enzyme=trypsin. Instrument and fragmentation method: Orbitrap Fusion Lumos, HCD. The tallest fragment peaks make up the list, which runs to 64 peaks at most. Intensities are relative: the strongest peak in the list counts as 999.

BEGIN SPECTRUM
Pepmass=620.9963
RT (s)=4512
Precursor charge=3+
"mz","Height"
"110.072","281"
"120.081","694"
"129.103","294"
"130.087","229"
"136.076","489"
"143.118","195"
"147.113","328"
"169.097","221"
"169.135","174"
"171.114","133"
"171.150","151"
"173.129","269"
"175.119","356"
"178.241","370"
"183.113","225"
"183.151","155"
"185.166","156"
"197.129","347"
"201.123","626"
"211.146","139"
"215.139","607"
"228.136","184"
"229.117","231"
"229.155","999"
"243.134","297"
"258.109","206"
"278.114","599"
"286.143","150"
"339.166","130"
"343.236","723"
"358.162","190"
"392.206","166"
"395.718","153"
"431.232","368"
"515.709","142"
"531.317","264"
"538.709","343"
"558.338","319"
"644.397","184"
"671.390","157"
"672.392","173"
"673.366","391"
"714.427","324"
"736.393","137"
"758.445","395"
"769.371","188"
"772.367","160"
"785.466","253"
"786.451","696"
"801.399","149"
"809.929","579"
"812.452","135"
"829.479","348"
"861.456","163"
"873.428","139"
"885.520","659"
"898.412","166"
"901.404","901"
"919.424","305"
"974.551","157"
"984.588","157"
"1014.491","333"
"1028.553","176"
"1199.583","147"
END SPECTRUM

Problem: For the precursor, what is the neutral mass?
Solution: 1859.967 Da; that is (m/z − 1.00728) times 3.

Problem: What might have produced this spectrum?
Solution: ELFDREEIANLSTPVK
Assignment confidence: confident, 99%
Also possible: nothing close

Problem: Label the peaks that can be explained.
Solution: y1 147.113, y3 343.236, y5 531.317, y6 644.397, y7 758.445, y8 829.479, y13(2+) 736.393, y14(2+) 809.929, b2 243.134, b7 919.424, y1-H2O 129.103, y1-NH3 130.087, y2-NH3 229.155, y8-NH3 812.452, y14-NH3(2+) 801.399, b6-H2O 772.367, b7-H2O 901.404, b8-H2O 1014.491, b10-H2O 1199.583, a2 215.139, internal PV-CO 169.135, internal LS-CO 173.129, internal LS-H2O 183.113, internal PV 197.129, internal LS 201.123, internal NL 228.136, internal STP 286.143, immonium F 120.081